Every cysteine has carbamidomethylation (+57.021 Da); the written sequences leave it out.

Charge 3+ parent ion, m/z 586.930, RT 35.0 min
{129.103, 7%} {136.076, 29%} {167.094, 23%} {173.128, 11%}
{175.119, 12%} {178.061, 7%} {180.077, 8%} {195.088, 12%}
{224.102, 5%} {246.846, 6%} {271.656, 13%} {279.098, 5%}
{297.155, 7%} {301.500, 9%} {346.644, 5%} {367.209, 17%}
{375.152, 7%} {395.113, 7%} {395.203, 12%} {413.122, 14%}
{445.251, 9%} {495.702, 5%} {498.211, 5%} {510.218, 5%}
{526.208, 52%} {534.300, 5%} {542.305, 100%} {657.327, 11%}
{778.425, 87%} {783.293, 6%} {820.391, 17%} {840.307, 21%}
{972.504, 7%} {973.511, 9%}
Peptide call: HCDLPCGVYDPAQAR, 0.99
Calculated mass: 1757.7614 Da
Protein match: Superoxide dismutase, Ni (sodN, A0ABY6IBF2)
Protein positions: 15-29
Protein's organism: Streptomyces peucetius
Measured neutral mass: 1757.768 Da
Interpreted peaks:
542.305  y5
526.208  b4
136.076  immonium Y
840.307  b7
820.391  y7
413.122  b3
271.656  y5++
175.119  y1
657.327  y6
445.251  y4
297.155  int(PAQ)
395.113  b3-H2O
783.293  b6
498.211  a4
279.098  int(YD)

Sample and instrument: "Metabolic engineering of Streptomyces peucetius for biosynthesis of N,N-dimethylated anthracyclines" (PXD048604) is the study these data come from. The sample was prepared from Streptomyces peucetius subsp. caesius. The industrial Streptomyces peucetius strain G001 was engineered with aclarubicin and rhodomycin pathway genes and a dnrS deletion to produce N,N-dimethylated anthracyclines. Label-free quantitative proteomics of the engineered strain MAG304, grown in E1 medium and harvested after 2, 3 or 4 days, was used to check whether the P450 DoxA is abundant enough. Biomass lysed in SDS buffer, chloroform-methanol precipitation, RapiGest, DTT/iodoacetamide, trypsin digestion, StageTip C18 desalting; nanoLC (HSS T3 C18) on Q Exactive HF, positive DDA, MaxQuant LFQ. Proteins were proteolysed with trypsin. The instrument in this experiment was Q Exactive HF; ions were fragmented by HCD.